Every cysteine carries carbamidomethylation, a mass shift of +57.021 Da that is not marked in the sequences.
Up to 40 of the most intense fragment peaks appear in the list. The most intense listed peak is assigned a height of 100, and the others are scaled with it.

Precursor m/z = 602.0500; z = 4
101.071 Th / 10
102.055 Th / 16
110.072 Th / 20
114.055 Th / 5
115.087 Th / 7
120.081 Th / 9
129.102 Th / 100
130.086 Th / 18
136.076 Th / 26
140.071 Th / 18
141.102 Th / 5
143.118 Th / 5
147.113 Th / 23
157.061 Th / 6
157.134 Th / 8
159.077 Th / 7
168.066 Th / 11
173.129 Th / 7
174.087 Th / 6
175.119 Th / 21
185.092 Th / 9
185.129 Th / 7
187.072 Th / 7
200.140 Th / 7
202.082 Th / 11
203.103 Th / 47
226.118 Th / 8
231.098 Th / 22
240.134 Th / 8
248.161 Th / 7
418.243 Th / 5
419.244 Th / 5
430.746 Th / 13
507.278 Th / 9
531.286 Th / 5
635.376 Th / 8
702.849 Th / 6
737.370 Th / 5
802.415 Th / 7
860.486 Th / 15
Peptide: TENSGEALAKVEDSNPQKTSATK, probability 90%
Modified residues: none
Chemical formula: C98H165N29O41
Monoisotopic mass: 2404.1718 Da
Matched intensity: 57%
Organism: Homo sapiens
Neutral mass: 2404.171 Da
Residues the ladder does not order: T1-E2, N3-L8, A9-K10, V11-D13, S14-N15, P16-Q17, T19-A21
Interpreted peaks: 129.102 is y_1-H2O+; 203.103 is a_2+; 147.113 is y_1+; 231.098 is b_2+; 130.086 is y_1-NH3+; 102.055 is immonium E; 860.486 is y_8+; 430.746 is y_8++; 101.071 is immonium Q; 507.278 is y_5+; 635.376 is y_6+; 248.161 is y_2+; 802.415 is y_15++; 702.849 is y_13++; 531.286 is y_10++

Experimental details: The biological material was derived from Homo sapiens. Conditions of this sample: material: peripheral blood mononuclear cells; treatment: inflammatory stimulation plus dexamethasone; extract: nuclear proteins; method: Q Exactive LC-MS/MS. The sample was digested using trypsin. Fragmentation | HCD.